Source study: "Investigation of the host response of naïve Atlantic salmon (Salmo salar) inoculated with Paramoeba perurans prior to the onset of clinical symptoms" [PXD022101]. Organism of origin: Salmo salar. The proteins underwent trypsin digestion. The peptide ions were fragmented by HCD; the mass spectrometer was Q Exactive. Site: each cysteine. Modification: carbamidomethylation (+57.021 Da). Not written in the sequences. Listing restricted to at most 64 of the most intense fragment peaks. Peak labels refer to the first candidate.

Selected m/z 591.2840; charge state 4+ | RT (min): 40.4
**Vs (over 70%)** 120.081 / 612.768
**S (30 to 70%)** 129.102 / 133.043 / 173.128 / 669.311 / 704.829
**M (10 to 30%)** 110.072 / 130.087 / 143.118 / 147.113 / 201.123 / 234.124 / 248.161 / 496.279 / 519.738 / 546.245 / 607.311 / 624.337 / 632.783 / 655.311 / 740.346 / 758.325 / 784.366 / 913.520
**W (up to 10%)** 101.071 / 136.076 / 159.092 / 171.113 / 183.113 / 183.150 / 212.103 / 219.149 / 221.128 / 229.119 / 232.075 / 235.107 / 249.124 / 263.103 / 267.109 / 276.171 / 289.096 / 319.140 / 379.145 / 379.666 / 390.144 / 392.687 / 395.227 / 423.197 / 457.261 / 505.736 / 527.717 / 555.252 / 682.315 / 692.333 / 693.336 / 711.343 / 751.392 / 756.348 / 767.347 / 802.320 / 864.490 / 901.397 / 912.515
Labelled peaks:
147.113,y1
248.161,y2
395.227,y3
496.279,y4
624.337,y5
784.366,y6
392.687,y6^2+
171.113,b2
901.397,b8
519.738,b9^2+
555.252,b10^2+
612.768,b11^2+
669.311,b12^2+
704.829,b13^2+
740.346,b14^2+
129.102,y1-H2O
130.087,y1-NH3
607.311,y5-NH3
767.347,y6-NH3
546.245,b10-H2O^2+
143.118,a2
173.128,LS-CO internal
183.113,LS-H2O internal
201.123,LS internal
221.128,TF-CO internal
229.119,DI internal
249.124,TF internal
267.109,EH internal
289.096,CQ internal
390.144,CQT internal
423.197,DVHA internal
101.071,Imm-Q
110.072,Imm-H
120.081,Imm-F
133.043,Imm-C(cam)
136.076,Imm-Y
Proposed sequence: GLSEHYDVHADIAAVCQTFTK (0.99)
Chemical formula: C103H156N28O34S | Calculated mass: 2361.1059 Da | Precursor error: +0.4 ppm | Explained intensity: 75% | Protein match: Albumin 2 (alb2, Q03156) | Observed mass: 2361.107 Da